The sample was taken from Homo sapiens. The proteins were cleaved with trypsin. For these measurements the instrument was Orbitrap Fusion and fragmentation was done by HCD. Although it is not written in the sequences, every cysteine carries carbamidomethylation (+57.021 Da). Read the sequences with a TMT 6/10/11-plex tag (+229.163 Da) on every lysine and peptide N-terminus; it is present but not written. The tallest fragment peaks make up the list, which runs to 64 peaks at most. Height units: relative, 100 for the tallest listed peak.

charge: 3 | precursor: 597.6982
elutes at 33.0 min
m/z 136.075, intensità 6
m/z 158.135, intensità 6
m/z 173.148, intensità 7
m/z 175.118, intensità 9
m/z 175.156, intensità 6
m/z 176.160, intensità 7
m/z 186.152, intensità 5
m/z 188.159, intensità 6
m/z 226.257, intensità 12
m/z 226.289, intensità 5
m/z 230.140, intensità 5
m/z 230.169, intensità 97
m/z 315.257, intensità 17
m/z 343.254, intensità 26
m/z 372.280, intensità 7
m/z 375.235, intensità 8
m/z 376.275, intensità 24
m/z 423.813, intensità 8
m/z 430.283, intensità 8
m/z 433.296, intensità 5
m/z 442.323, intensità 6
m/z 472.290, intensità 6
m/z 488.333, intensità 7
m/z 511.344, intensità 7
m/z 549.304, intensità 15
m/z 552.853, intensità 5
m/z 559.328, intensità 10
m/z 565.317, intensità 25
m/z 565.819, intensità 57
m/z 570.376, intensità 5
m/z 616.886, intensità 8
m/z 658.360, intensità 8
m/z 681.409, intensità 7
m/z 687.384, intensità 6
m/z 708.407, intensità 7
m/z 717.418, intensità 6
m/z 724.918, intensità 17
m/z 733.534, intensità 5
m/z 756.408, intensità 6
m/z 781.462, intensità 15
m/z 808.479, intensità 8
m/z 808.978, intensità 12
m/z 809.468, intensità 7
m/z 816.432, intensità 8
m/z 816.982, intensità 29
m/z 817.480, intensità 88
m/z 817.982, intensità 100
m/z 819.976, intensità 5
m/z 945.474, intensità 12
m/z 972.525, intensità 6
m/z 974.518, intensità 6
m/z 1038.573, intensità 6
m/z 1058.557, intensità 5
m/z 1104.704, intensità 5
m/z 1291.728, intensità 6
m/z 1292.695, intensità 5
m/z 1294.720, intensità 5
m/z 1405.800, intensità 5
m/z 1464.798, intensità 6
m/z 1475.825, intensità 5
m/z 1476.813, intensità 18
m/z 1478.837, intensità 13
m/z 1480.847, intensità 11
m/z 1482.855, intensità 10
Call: LSEQEELKK
Match probability: 0.99
Modified residues: only the fixed ones
Formula: C71[13C]12H142N15[15N]3O24
Mass error: -1.7 ppm
Matched intensity: 32%
Cleavages seen: 8 of 8
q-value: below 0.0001
Protein: Structural maintenance of chromosomes flexible hinge domain-containing protein 1 (SMCHD1, A6NHR9)
Location: 1696-1704
Organism: Homo sapiens
Order taken from the database: none
Peak labels: 230.17 cleaved tag, 343.25 b(1), 376.28 y(1), 724.92 y(8)^2+, 315.26 a(1), 945.47 b(6), 559.33 b(3), 816.43 b(5), 430.28 b(2), 616.89 y(6)^2+, 423.81 y(3)^2+, 681.41 y(7)^2+, 488.33 y(4)^2+, 708.41 b(8)^2+, 687.38 b(4), 1058.56 b(7), 552.85 y(5)^2+, 1104.70 y(5), 733.53 y(2)